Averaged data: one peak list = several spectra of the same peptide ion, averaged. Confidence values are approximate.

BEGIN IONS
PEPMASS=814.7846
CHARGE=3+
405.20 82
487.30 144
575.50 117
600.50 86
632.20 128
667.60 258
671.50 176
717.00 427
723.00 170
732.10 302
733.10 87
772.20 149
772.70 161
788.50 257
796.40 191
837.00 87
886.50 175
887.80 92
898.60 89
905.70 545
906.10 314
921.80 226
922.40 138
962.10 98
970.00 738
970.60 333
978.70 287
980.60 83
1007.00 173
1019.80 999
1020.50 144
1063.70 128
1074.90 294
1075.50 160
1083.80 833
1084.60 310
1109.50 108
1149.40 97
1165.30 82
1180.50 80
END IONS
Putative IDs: {"LYQVEYALEAINHAGVALGIVAK": "99%"}
Modified residues: none | Elemental formula: C113H180N28O32 | Calculated monoisotopic mass: 2441.3318 Da | Matched intensity: 69% | Bonds covered: 18 of 22 | Source protein: Probable proteasome subunit alpha type-3 (SPAC13C5.01c, Q09682) | Protein's organism: Schizosaccharomyces pombe | Order taken from the database: N12-H13, A14-G15, V21-K23
Fragment matches:
- y5, 487.30
- y6, 600.50
- y7, 671.50
- y10, 898.60
- y12 2+, 575.50
- y13 2+, 632.20
- y14 2+, 667.60
- y15 2+, 732.10
- y16 2+, 788.50
- y18 2+, 905.70
- y19 2+, 970.00
- y20 2+, 1019.80
- y21 2+, 1083.80
- y22 2+, 1165.30
- b3, 405.20
- b6, 796.40
- b8, 980.60
- b9, 1109.50
- b10, 1180.50
- b15 2+, 837.00
- b16 2+, 886.50
- b17 2+, 922.40
- b18 2+, 978.70
- b19 2+, 1007.00
- b20 2+, 1063.70
- y21 3+ or y15-H2O 2+, 723.00

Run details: The analysed material came from Schizosaccharomyces pombe. Precursor fragmentation: CID. Fragment masses are of low resolution, good to about 0.5 m/z.